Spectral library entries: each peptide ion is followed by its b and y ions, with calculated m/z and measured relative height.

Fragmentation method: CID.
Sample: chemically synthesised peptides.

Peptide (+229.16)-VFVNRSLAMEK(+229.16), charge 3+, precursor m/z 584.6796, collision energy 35
  188.642:3 y1(2+)
  318.683:2 y3(2+)
  329.239:18 b1
  376.276:40 y1
  423.263:26 b5(2+)
  454.260:1 y6(2+)
  466.779:12 b6(2+)
  476.307:18 b2
  505.318:42 y2
  523.321:12 b7(2+)
  532.310:8 y7(2+)
  558.840:17 b8(2+)
  589.332:6 y8(2+)
  624.360:11 b9(2+)
  636.359:47 y3
  638.866:16 y9(2+)
  688.882:27 b10(2+)
  689.418:39 b4
  707.396:47 y4
  712.400:100 y10(2+)
  820.480:15 y5
  907.512:24 y6
  932.552:1 b6
  1045.636:2 b7
  1116.673:2 b8
  1247.713:2 b9
  1376.756:1 b10

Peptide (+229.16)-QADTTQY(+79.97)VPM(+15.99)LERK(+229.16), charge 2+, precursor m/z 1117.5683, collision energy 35
  358.229:11 b1
  376.276:11 y1
  429.266:10 b2
  532.377:21 y2
  544.293:100 b3
  645.341:12 b4
  661.419:7 y3
  746.388:9 b5
  774.503:16 y4
  845.925:6 y11(2+)
  874.447:17 b6
  903.439:2 y12(2+)
  921.539:4 y5
  929.934:13 b13(2+)
  938.958:7 y13(2+)
  1018.592:82 y6
  1216.545:65 b8
  1360.690:8 y8
  1460.633:4 b10
  1573.717:2 b11
  1589.796:6 y10
  1690.844:30 y11
  1702.760:4 b12
  1805.871:3 y12
  1858.861:4 b13
  1876.908:4 y13

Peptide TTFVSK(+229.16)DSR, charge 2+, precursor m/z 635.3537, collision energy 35
  262.151:59 y2
  350.171:2 b3
  377.178:5 y3
  411.238:1 y5(2+)
  460.772:2 y6(2+)
  504.782:2 b7(2+)
  534.306:9 y7(2+)
  536.271:1 b5
  548.298:1 b8(2+)
  584.830:6 y8(2+)
  734.436:1 y4
  821.468:5 y5
  893.529:3 b6
  920.536:3 y6
  1008.556:100 b7
  1067.605:2 y7
  1095.588:4 b8

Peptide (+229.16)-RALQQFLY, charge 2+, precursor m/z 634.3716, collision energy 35
  295.165:3 y2
  349.729:3 b4(2+)
  386.271:2 b1
  413.758:21 b5(2+)
  457.308:2 b2
  487.293:79 b6(2+)
  543.835:100 b7(2+)
  570.393:4 b3
  698.451:5 b4
  811.435:1 y6
  826.510:9 b5
  973.578:12 b6
  1086.662:5 b7

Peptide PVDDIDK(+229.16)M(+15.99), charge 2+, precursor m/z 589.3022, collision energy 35
  197.128:8 b2
  312.155:16 b3
  376.215:8 y4(2+)
  427.182:33 b4
  433.728:3 y5(2+)
  491.242:42 y6(2+)
  506.779:100 b7(2+)
  523.311:39 y2
  540.266:23 b5
  638.338:64 y3
  655.293:22 b6
  751.422:20 y4
  866.449:12 y5
  981.476:45 y6
  1012.551:11 b7
  1080.544:3 y7

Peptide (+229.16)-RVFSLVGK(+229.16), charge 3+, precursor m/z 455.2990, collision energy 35
  193.639:3 b1(2+)
  243.174:3 b2(2+)
  266.686:5 y3(2+)
  316.708:4 b3(2+)
  360.224:23 b4(2+)
  366.744:2 y5(2+)
  376.276:18 y1
  386.271:5 b1
  416.766:29 b5(2+)
  433.297:100 y2
  440.279:10 y6(2+)
  466.300:16 b6(2+)
  489.813:2 y7(2+)
  494.811:5 b7(2+)
  532.366:37 y3
  632.408:2 b3
  645.450:8 y4
  719.440:3 b4
  732.482:3 y5
  832.524:10 b5
  931.593:2 b6

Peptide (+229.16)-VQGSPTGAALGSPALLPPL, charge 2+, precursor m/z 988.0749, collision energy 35
  326.207:37 y3
  439.292:3 y4
  720.465:6 y7
  807.497:1 y8
  864.519:3 y9
  927.510:2 b8
  998.547:2 b9
  1111.631:6 b10
  1168.652:2 b11
  1255.684:8 b12
  1423.774:2 b14
  1536.858:7 b15
  1649.942:100 b16

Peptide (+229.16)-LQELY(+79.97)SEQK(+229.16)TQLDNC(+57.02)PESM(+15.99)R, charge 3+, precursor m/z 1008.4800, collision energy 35
  343.254:5 b1
  409.186:3 y3
  471.313:6 b2
  600.355:10 b3
  635.282:5 y5
  713.440:5 b4
  795.312:3 y6
  829.434:17 b9(2+)
  862.419:5 y12(2+)
  879.958:2 b10(2+)
  909.355:31 y7
  926.448:11 y13(2+)
  943.987:29 b11(2+)
  956.469:15 b5
  990.969:15 y14(2+)
  1024.382:4 y8
  1034.485:2 y15(2+)
  1043.501:2 b6
  1058.042:100 b13(2+)
  1115.064:11 b14(2+)
  1137.466:5 y9
  1156.000:5 y16(2+)
  1172.544:12 b7
  1195.079:14 b15(2+)
  1212.542:7 y17(2+)
  1243.606:1 b16(2+)
  1265.525:4 y10
  1300.602:11 b8
  1308.127:19 b17(2+)
  1351.643:2 b18(2+)
  1366.573:6 y11
  1425.161:4 b19(2+)
  1657.860:1 b9